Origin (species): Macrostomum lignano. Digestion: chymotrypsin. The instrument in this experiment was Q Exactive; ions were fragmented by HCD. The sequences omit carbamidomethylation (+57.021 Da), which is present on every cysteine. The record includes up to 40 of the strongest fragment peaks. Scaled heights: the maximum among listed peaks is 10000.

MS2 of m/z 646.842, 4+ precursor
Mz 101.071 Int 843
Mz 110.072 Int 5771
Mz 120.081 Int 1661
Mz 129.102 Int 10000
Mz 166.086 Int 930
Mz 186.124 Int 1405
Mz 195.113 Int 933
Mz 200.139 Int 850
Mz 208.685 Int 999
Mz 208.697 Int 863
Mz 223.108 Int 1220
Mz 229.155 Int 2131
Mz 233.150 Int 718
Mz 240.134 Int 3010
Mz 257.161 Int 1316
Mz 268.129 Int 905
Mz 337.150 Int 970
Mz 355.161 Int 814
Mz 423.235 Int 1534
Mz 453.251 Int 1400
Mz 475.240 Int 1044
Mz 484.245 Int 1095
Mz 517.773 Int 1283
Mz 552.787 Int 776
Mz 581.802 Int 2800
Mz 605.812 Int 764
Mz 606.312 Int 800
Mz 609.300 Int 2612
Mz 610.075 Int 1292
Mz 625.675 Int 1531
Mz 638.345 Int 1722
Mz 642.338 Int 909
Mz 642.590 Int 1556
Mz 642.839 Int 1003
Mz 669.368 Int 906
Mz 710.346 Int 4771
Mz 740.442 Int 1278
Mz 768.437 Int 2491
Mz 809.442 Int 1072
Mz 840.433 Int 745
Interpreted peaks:
166.09	y1
423.24	y3
609.30	y5
710.35	y6
484.25	y8(2+)
605.81	y10(2+)
840.43	y14(2+)
606.31	y15(3+)
669.37	b7
768.44	b8
453.25	b9(2+)
517.77	b10(2+)
581.80	b11(2+)
638.35	b12(2+)
809.44	b15(2+)
625.68	b17(3+)
268.13	y4-NH3(2+)
475.24	y8-H2O(2+)
740.44	a8
642.34	parent-H2O(4+)
642.59	parent-NH3(4+)
101.07	Imm-Q
110.07	Imm-H
120.08	Imm-F
642.84	parent-NH3(4+)+i
Sequence: RGPGITSVHEQLVKDEKTGETRF
Confidence: 99%
Elemental formula: C111H182N34O37; Calculated monoisotopic mass: 2583.3405 Da; Bonds covered: 12 of 22; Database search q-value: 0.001; From protein: SHSP domain-containing protein (BOX15_Mlig011207g2, A0A267EKQ7); Position in protein: 158-180; Taxon: Macrostomum lignano; Measured neutral mass: 2583.339 Da